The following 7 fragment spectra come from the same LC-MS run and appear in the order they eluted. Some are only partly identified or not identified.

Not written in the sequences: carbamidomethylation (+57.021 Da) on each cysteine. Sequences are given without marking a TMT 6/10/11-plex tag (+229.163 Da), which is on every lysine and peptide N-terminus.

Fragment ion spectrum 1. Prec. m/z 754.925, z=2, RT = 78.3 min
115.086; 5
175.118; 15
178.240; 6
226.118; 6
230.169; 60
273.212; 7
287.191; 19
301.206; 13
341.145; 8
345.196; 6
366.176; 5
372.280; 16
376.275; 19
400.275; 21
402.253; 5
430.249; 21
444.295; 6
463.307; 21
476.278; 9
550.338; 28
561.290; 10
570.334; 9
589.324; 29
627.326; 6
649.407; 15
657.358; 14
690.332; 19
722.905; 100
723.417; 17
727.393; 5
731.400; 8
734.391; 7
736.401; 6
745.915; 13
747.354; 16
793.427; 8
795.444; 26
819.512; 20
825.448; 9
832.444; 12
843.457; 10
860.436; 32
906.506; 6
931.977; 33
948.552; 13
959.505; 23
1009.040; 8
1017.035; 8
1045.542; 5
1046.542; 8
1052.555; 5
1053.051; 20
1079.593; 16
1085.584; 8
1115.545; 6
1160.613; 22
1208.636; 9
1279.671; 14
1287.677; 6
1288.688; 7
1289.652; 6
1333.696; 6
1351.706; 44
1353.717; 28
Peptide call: AEMEGLVSSK
ID confidence: 0.99
Next best: none found
Explained intensity: 39%; Species: Felis catus; Residues the ladder does not order: none
Fragment assignments: 230.169 (cleaved tag), 860.436 (b6), 550.338 (y3), 959.505 (b7), 463.307 (y2), 430.249 (b2), 819.512 (y6), 690.332 (b4), 376.275 (y1), 1079.593 (y8), 747.354 (b5), 649.407 (y4), 745.915 (prec-H2O++), 948.552 (y7), 301.206 (b1), 832.444 (a6), 561.290 (b3), 1208.636 (y9), 1046.542 (b8), 273.212 (a1), 402.253 (a2)

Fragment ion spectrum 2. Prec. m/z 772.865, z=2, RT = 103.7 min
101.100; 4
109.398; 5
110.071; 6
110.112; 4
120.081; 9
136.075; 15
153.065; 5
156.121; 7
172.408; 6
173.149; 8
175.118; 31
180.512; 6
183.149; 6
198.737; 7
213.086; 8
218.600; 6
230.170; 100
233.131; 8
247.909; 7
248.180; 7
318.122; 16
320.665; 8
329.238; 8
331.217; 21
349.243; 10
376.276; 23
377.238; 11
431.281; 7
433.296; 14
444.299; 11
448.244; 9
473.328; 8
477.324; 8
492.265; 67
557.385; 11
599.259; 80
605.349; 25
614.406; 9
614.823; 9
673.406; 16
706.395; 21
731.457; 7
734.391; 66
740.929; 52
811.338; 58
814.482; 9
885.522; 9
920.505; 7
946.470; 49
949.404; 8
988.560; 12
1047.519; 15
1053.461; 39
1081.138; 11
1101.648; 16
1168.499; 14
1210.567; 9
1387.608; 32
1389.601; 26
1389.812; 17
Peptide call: FDLEPDTYCR
ID confidence: 0.99
Next best: none found
Explained intensity: 57%; Species: Felis catus; Residues the ladder does not order: P5-D6, Y8-C9
Fragment assignments: 230.170 (cleaved tag), 599.259 (y4), 492.265 (b2), 734.391 (b4), 811.338 (y6), 946.470 (b6), 1053.461 (y8), 175.118 (y1), 605.349 (b3), 706.395 (a4), 318.122 (y2-NH3), 1047.519 (b7), 136.075 (imm Y), 1168.499 (y9), 377.238 (b1), 349.243 (a1), 120.081 (imm F), 213.086 (int PD)

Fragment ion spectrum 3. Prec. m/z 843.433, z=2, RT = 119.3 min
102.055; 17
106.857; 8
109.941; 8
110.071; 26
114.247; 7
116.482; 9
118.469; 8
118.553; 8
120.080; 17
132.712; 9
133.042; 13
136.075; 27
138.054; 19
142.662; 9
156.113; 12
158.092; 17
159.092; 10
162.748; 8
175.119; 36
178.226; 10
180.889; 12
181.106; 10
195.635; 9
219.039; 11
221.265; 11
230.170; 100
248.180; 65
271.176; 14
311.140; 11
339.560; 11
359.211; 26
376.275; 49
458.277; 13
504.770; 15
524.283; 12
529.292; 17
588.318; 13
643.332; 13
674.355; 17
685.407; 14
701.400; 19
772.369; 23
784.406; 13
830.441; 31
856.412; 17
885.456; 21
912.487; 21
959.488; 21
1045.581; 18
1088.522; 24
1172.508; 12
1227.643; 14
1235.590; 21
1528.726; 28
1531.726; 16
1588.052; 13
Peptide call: ETQLEEEFYLR
ID confidence: 0.99
Next best: none found
Explained intensity: 39%; Species: Felis catus; Residues the ladder does not order: T2-Q3, Y9-L10
Fragment assignments: 230.170 (cleaved tag), 175.119 (y1), 830.441 (b5), 136.075 (imm Y), 359.211 (b1), 1088.522 (b7), 959.488 (b6), 1235.590 (b8), 701.400 (b4), 102.055 (imm E), 158.092 (y1-NH3), 120.080 (imm F), 856.412 (y6), 271.176 (y2-NH3), 588.318 (b3)

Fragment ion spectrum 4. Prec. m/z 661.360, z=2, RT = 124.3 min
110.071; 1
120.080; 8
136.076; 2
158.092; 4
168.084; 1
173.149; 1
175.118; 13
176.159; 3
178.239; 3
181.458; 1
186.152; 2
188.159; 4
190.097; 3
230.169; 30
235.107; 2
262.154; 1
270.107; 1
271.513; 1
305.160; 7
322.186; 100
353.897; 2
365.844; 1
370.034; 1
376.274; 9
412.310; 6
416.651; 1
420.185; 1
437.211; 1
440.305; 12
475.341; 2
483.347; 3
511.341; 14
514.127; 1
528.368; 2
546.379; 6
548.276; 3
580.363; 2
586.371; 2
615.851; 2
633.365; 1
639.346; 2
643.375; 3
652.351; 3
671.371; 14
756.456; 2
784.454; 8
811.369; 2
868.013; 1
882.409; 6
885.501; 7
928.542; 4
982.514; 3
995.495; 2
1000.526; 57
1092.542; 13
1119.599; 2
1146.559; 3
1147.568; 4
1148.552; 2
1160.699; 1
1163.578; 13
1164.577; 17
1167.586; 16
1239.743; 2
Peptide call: PLACLTDFR
ID confidence: 0.99
Next best: none found
Explained intensity: 68%; Species: Felis catus; Residues the ladder does not order: none
Fragment assignments: 322.186 (y2), 1000.526 (b7), 230.169 (cleaved tag), 511.341 (b3), 671.371 (b4), 175.118 (y1), 440.305 (b2), 784.454 (b5), 120.080 (imm F), 885.501 (b6), 305.160 (y2-NH3), 412.310 (a2), 882.409 (y7), 158.092 (y1-NH3), 982.514 (b7-H2O), 643.375 (a4), 483.347 (a3), 652.351 (prec-H2O++), 811.369 (y6), 995.495 (y8), 756.456 (a5), 420.185 (y3-NH3), 437.211 (y3)

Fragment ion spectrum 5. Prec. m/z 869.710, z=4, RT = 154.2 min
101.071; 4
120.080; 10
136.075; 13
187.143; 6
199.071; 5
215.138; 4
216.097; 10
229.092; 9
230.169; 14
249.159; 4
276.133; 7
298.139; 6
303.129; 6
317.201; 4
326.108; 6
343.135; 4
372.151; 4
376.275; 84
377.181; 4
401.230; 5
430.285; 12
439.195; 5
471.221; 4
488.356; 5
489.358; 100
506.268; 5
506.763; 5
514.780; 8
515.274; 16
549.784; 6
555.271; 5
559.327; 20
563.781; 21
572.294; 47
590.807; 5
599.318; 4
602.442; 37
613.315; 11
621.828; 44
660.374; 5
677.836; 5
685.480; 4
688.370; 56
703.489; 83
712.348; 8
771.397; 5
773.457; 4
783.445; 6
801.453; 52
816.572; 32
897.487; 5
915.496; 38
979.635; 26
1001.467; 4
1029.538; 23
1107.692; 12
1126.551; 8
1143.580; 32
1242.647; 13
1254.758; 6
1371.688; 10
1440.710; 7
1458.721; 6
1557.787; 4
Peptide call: SIEELNNNVESVSQSSSSTFQYITLLK
ID confidence: 0.99
Next best: none found
Explained intensity: 77%; Species: Felis catus; Residues the ladder does not order: S13-T19
Fragment assignments: 489.358 (y2), 376.275 (y1), 703.489 (y4), 688.370 (b4), 801.453 (b5), 915.496 (b6), 602.442 (y3), 816.572 (y5), 1143.580 (b8), 979.635 (y6), 1029.538 (b7), 559.327 (b3), 230.169 (cleaved tag), 136.075 (imm Y), 1242.647 (b9), 430.285 (b2), 1107.692 (y7), 120.080 (imm F), 216.097 (int SQ), 1371.688 (b10), 229.092 (int NN), 1126.551 (b8-NH3), 276.133 (int FQ), 1440.710 (b11-H2O), 1458.721 (b11), 783.445 (b5-H2O), 187.143 (int IT-CO), 303.129 (int SQS), 1254.758 (y8), 660.374 (a4), 897.487 (b6-H2O), 439.195 (int FQY), 215.138 (int IT), 773.457 (a5), 317.201 (b1), 1557.787 (b12), 343.135 (int NNN), 471.221 (int ELNN), 685.480 (y4-H2O), 101.071 (imm Q), 377.181 (int TFQ)

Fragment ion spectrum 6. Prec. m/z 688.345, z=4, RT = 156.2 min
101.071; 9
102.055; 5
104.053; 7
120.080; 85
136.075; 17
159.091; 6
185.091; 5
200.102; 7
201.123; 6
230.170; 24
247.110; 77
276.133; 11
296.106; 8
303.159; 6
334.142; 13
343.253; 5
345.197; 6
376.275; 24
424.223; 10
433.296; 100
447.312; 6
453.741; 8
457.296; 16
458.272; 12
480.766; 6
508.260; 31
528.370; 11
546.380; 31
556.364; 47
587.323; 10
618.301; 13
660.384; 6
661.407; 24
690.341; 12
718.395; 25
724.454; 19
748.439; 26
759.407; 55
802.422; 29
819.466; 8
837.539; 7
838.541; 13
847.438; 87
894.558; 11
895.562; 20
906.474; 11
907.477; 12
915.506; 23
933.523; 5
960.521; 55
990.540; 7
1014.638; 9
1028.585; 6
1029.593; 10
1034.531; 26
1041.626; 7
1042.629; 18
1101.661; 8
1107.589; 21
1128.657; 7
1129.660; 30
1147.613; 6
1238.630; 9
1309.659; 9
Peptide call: DYPLELFMAQCYGNASDLGK
ID confidence: 0.99
Next best: none found
Explained intensity: 52%; Species: Felis catus; Residues the ladder does not order: P3-L4, Q10-Y12, N14-A15
Fragment assignments: 433.296 (y2), 847.438 (b5), 120.080 (imm F), 960.521 (b6), 546.380 (y3), 508.260 (b2), 748.439 (y5), 718.395 (b4), 376.275 (y1), 230.170 (cleaved tag), 661.407 (y4), 915.506 (y7-H2O), 1107.589 (b7), 136.075 (imm Y), 528.370 (y3-H2O), 1238.630 (b8), 101.071 (imm Q), 1309.659 (b9), 990.540 (y8), 104.053 (imm M), 200.102 (int AQ), 345.197 (b1), 102.055 (imm E), 933.523 (y7)

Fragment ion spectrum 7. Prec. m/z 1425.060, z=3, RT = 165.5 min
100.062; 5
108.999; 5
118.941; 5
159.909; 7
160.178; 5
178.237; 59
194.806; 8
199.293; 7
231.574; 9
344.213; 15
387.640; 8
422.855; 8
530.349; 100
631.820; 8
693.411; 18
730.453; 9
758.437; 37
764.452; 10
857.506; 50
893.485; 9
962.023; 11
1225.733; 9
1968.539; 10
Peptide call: NPFGLVPVLENSQGQLIYESAITCEYLDEAYPGK
ID confidence: 0.60
Next best: none found
Fragment assignments: 530.349 (y3), 857.506 (b6), 758.437 (b5), 693.411 (y4), 344.213 (b1), 764.452 (y5), 893.485 (y6)

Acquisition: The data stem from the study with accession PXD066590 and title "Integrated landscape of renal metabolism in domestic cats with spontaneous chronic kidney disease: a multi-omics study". The sample is from Felis catus. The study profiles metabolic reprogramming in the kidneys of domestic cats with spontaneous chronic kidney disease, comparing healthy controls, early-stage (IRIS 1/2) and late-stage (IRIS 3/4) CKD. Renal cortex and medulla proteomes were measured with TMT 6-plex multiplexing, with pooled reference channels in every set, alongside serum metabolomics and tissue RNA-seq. Recorded for this sample: material: kidney cortex. Protease: trypsin. The data come from Orbitrap Fusion Lumos.